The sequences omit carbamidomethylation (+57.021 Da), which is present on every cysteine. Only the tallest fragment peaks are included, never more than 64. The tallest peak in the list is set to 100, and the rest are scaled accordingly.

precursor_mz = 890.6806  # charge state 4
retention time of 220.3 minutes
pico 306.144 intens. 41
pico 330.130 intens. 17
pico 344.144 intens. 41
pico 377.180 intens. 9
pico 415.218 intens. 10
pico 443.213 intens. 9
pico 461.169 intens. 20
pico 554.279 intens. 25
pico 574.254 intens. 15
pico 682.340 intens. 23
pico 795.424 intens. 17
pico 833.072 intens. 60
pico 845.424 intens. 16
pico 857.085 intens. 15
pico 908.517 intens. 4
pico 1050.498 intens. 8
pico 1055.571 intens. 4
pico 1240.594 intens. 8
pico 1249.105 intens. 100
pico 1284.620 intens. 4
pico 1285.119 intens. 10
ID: IDDVMISFAAPGGSVGPHFDNYDVFLLQGHGQR
Estimated confidence: 90%
Formula: C160H235N43O48S
Calculated monoisotopic mass: 3558.6990 Da
Mass error: -1.6 ppm
Cleavages seen: 11 of 32
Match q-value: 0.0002
From protein: JmjC domain-containing protein (PP_4017, Q88FR6)
Ions assigned: 1249.105 y23(2+); 833.072 y23(3+); 344.144 b3; 306.144 internal SFA; 554.279 y5; 682.340 y6; 461.169 internal DDVM; 330.130 internal DDV; 795.424 y7; 574.254 b5; 415.218 a4; 1285.119 y24(2+)+i; 377.180 internal SFAA; 443.213 b4; 1240.594 y23-NH3(2+); 1050.498 y18(2+); 1055.571 y9; 1284.620 y24(2+); 908.517 y8

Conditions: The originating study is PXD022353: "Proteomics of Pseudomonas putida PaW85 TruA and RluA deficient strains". The material is from Pseudomonas putida KT2440. Sample details: strain: PaW85 (KT2440 isogenic); material: whole cells; genotype: truA deletion; medium: M9 glucose + casamino acids; time: mid-log phase. Digestion of the proteins employed trypsin. MS used: LTQ Orbitrap XL.